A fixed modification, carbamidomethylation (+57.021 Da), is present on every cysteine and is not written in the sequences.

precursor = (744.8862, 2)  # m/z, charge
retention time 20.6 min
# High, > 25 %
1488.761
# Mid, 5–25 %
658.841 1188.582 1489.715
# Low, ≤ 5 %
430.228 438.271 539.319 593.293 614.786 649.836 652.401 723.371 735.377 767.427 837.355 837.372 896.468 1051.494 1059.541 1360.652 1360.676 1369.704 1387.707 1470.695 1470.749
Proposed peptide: TAKEYEDITYKK
Match probability: 99%
Molecular formula: C67H105N15O23
Precursor error: +4.7 ppm
Matched intensity: 87%
Backbone bonds with an ion: 9 of 11
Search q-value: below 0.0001
Protein: 1,4-dihydroxy-2-naphthoyl-CoA synthase (menB, A0A3M7L7V9)
Protein's organism: Chryseobacterium nematophagum
Measured neutral mass: 1487.758 Da
Assignments: 438.27 (y3), 539.32 (y4), 652.40 (y5), 767.43 (y6), 896.47 (y7), 1059.54 (y8), 1188.58 (y9), 658.84 (y10(2+)), 1387.71 (y11), 430.23 (b4), 593.29 (b5), 837.36 (b7), 1051.49 (b9), 649.84 (y10-18(2+)), 1369.70 (y11-18), 1488.76 (precursor)

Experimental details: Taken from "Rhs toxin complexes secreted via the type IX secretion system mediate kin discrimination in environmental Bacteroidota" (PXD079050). The biological material was derived from Chryseobacterium nematophagum. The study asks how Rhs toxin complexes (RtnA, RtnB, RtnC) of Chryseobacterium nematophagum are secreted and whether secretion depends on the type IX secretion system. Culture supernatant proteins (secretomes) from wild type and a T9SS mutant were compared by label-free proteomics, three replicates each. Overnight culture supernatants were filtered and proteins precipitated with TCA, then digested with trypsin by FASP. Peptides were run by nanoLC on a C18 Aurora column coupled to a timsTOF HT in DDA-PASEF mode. Protease used: trypsin. Mass spectrometer used: timsTOF HT.